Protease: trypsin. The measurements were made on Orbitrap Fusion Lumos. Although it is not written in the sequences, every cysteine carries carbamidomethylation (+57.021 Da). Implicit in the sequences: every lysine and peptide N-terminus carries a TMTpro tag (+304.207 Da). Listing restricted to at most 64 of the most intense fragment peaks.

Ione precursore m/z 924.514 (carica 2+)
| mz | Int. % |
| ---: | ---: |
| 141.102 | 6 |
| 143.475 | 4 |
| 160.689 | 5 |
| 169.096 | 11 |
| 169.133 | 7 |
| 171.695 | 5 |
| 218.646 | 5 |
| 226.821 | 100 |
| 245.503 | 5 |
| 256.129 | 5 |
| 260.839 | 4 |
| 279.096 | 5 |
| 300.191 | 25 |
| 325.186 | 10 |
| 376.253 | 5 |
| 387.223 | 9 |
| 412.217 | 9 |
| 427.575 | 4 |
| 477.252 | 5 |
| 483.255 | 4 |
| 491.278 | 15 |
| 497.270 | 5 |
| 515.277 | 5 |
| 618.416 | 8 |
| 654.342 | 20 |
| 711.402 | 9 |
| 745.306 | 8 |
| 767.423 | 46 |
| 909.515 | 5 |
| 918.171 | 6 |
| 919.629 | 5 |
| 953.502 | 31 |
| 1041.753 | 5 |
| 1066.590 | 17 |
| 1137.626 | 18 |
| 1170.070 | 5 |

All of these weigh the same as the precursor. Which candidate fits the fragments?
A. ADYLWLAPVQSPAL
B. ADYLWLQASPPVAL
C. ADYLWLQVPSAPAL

ADYLWLAPVQSPAL (A).

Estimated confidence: 0.99
Annotated peaks: {"300.191": "y3", "387.223": "y4", "515.277": "y5", "711.402": "y7", "376.253": "b1", "491.278": "b2", "654.342": "b3", "767.423": "b4", "953.502": "b5", "1066.590": "b6", "1137.626": "b7", "497.270": "y5-H2O", "141.102": "internal AP-CO", "169.096": "internal AP", "256.129": "internal SPA", "279.096": "internal DY", "325.186": "internal PVQ", "412.217": "internal PVQS"}